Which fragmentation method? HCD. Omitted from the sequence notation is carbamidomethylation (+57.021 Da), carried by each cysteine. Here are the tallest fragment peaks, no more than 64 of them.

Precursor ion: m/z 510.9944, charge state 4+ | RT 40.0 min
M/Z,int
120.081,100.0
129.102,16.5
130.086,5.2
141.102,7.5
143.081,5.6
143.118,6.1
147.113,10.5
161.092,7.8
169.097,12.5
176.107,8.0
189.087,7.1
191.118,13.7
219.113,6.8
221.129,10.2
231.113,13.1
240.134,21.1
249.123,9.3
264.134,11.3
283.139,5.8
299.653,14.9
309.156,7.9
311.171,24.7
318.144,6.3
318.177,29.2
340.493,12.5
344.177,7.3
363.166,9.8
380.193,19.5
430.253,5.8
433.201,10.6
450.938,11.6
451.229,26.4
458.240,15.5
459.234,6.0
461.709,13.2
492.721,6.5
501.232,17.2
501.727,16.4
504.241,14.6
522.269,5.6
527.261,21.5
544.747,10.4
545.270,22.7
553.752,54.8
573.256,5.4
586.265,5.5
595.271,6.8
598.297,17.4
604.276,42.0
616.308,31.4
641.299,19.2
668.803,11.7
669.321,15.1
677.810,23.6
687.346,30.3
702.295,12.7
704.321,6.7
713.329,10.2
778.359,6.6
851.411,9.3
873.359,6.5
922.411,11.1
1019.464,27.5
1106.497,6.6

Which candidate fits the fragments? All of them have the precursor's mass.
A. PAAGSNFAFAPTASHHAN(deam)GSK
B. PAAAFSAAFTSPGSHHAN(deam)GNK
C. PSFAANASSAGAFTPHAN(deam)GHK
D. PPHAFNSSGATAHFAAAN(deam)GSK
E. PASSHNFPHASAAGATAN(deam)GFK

PAAAFSAAFTSPGSHHAN(deam)GNK, choice B.

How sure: confident, 98%
Peak annotations: imm(F) at 120.08, y11^2 at 553.75, y12^2 at 604.28, b7 at 616.31, b8 at 687.35, y3 at 318.18, y10 at 1019.46, b4 at 311.17, y13^2 at 677.81, b6 at 545.27, b6-H2O at 527.26, b3 at 240.13, y6 at 641.30, b7-H2O at 598.30, y10-H2O^2 at 501.23, y1-H2O at 129.10, y10-NH3^2 at 501.73, b5 at 458.24, y5 at 504.24, AF-CO internal at 191.12, y9^2 at 461.71, FT-H2O internal at 231.11, y10^3 at 340.49, b2 at 169.10, y13-H2O^2 at 668.80, y9 at 922.41, y4 at 433.20, y1 at 147.11, y11-H2O^2 at 544.75, y14^2 at 713.33, FT-CO internal at 221.13, FT internal at 249.12, TS-CO internal at 161.09, a2 at 141.10, TS internal at 189.09, y12-H2O^2 at 595.27, AF internal at 219.11, y14-H2O^2 at 704.32, y7 at 778.36, y11 at 1106.50, AA internal at 143.08, y1-NH3 at 130.09